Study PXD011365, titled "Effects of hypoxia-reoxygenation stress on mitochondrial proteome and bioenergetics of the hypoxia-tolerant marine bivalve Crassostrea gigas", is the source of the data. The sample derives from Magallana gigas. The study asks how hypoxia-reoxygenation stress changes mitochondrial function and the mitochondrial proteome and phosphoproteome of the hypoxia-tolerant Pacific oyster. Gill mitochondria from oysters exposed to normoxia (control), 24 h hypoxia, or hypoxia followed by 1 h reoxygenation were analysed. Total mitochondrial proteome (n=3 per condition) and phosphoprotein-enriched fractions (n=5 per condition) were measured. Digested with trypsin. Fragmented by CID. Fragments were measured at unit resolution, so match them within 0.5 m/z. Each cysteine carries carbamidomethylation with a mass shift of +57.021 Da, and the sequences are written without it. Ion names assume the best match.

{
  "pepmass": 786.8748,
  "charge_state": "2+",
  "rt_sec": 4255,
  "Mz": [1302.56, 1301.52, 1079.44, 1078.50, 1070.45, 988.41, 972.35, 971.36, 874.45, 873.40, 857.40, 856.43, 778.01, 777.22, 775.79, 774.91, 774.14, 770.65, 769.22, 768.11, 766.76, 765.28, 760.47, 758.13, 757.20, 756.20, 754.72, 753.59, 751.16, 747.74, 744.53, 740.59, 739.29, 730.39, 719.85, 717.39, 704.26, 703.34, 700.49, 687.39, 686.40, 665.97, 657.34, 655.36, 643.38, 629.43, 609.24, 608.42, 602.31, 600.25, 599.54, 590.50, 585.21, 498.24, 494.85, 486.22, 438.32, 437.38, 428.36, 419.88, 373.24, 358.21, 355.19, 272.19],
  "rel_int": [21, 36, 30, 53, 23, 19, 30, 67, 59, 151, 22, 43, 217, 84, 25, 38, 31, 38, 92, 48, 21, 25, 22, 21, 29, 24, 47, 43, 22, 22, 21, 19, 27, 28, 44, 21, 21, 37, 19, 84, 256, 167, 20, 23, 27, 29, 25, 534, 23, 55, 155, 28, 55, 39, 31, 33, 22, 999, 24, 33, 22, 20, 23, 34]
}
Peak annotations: 437.38 y8^2; 608.42 y11^2; 686.40 y6-17; 778.01 p-18^2; 665.97 y12^2; 599.54 y11-18^2; 873.40 y8; 687.39 y6-17+i; 971.36 y9-17; 874.45 y8+i; 585.21 b5; 856.43 y8-17; 498.24 y4-17; 703.34 y6; 1301.52 b12; 272.19 y2; 486.22 b4; 494.85 y9^2; 972.35 y9-17+i; 757.20 b7; 730.39 y13^2; 739.29 b7-18; 1070.45 y10-17; 857.40 y8-17+i; 1302.56 b12+i; 704.26 y6+i; 358.21 b3; 988.41 y9
Peptide matches:
  [Acetyl]-AEDQVDGLGMSRPR, probability 99%
Modifications: acetylation on the N-terminus
Elemental formula: C63H105N21O24S
Calculated mass: 1571.7362 Da
Precursor mass error: -0.7 ppm
Share of listed intensity explained: 74%
From protein: Calcium-transporting ATPase (CGI_10023684, K1QZU8)
Position in protein: 2-15
Species: Magallana gigas